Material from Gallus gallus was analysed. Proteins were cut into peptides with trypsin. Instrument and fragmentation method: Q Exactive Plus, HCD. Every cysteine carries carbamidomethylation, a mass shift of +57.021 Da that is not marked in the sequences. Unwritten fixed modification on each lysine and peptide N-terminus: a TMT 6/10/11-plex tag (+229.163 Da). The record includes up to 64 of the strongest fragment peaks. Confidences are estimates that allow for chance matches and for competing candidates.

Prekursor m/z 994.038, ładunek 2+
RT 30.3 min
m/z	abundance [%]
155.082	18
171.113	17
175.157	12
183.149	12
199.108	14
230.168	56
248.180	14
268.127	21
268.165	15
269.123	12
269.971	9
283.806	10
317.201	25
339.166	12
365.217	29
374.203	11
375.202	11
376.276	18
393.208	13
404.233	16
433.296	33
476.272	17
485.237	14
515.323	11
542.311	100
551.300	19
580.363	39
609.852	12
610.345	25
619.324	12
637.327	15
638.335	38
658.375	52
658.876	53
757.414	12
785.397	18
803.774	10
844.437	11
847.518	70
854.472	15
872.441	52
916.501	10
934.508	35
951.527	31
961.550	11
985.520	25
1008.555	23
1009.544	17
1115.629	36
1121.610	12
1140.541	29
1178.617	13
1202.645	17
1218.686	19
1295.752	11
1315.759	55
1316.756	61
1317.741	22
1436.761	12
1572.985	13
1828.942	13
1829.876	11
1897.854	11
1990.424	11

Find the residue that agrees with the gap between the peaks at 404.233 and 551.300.
The residue matching the gap of 147.067 is phenylalanine (F), residue mass 147.068.

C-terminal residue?
K, lysine.

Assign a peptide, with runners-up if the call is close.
{"SSFSFSPGNPGLFGK": "almost certain"}

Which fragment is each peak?
- cleaved tag, 230.17
- internal PGL, 268.17
- internal PGN, 269.12
- b1, 317.20
- internal GLFG, 375.20
- y1, 376.28
- b2, 404.23
- y2, 433.30
- b3, 551.30
- y3, 580.36
- b4, 638.34
- b5, 785.40
- a6, 844.44
- y6, 847.52
- b6, 872.44
- y7, 961.55
- p-17^2+, 985.52
- y9, 1115.63
- b9, 1140.54
- y12, 1436.76

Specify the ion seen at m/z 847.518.
The peak at m/z 847.518 is assigned to y6, which represents the last 6 residues (PGLFGK), charge 1+.

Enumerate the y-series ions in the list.
y1, y2, y3, y6, y7, y9 and y12.

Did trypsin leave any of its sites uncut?
Missed cleavages: none.